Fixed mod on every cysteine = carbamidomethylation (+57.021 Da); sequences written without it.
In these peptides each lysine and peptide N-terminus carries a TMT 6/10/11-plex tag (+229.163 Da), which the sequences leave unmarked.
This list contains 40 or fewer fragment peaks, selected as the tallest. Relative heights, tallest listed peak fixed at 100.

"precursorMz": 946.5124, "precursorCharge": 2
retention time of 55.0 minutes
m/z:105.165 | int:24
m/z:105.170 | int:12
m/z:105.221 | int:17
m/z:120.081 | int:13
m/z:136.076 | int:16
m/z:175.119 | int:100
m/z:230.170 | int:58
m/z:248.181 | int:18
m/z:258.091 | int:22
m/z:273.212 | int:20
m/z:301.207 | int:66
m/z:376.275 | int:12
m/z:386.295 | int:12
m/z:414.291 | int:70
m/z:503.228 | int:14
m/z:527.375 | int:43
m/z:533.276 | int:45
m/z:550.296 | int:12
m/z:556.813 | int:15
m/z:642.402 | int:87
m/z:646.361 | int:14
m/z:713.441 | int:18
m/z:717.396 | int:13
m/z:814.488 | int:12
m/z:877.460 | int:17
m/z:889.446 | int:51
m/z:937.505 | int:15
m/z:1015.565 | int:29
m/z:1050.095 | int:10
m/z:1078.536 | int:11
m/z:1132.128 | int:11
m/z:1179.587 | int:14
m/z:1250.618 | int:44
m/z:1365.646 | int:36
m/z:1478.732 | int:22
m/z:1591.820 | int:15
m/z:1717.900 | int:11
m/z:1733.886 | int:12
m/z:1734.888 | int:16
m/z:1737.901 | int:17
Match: ALIDATSNPMVLFDR
ID confidence: 0.99
Chemical formula: C81[13C]4H139N20[15N]O25S
Explained intensity: 72%
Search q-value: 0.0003
Observed mass: 1891.010 Da
Fragment matches: 175.119 y_1 | 642.402 b_4 | 414.291 b_2 | 301.207 b_1 | 230.170 cleaved tag | 533.276 y_4-NH3 | 1250.618 y_11 | 527.375 b_3 | 1365.646 y_12 | 1015.565 b_8 | 1478.732 y_13 | 273.212 a_1 | 713.441 b_5 | 877.460 y_7 | 1591.820 y_14 | 937.505 p-H2O++ | 1179.587 y_10 | 120.081 immonium F | 814.488 b_6 | 550.296 y_4 | 386.295 a_2 | 1717.900 b_14 | 1078.536 y_9

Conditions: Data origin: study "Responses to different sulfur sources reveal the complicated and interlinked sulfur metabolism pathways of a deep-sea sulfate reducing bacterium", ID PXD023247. The sample was prepared from Oceanidesulfovibrio marinus. Conditions of this sample: run type: fraction series; strain: CS1; material: cells. The protease here was trypsin. Spectra were acquired by HCD fragmentation; the instrument was Q Exactive Plus.